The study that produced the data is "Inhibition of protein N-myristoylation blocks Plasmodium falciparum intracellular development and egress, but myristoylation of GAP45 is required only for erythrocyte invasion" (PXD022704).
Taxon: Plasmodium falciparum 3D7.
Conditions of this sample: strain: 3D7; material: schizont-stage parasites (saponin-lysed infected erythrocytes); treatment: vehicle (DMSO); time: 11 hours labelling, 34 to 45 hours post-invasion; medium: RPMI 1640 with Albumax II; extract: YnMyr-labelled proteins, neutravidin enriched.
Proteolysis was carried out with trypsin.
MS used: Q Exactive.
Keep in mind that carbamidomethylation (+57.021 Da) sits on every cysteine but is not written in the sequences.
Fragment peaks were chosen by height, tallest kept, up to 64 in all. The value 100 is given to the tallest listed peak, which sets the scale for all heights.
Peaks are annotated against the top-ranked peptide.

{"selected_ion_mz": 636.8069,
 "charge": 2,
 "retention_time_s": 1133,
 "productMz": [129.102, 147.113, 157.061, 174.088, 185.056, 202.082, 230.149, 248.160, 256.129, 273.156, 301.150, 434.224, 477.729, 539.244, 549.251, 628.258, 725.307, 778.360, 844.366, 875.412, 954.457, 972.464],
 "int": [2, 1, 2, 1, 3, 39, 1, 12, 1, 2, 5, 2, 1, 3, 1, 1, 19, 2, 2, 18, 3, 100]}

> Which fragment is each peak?
129.102 -> y1-H2O, 147.113 -> y1, 174.088 -> a2, 185.056 -> b2-NH3, 202.082 -> b2, 230.149 -> y2-H2O, 248.160 -> y2, 273.156 -> a3, 301.150 -> b3, 434.224 -> y4, 477.729 -> y9-H2O++, 539.244 -> internal PPTQD, 549.251 -> y5, 628.258 -> internal PTQDAD, 778.360 -> y7, 875.412 -> y8, 954.457 -> y9-H2O, 972.464 -> y9

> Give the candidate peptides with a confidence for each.
SNVPPTQDADTK
Probability correct: 0.99

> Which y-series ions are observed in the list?
y1, y2, y4, y5, y7, y8 and y9.

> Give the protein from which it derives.
Merozoite surface protein 2 (MSP2, P50498), residues 161 to 172; it is shared, with other genes numbering 1.

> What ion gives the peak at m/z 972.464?
m/z 972.464 is identified as y9, representing the last 9 residues (PPTQDADTK), charge 1+.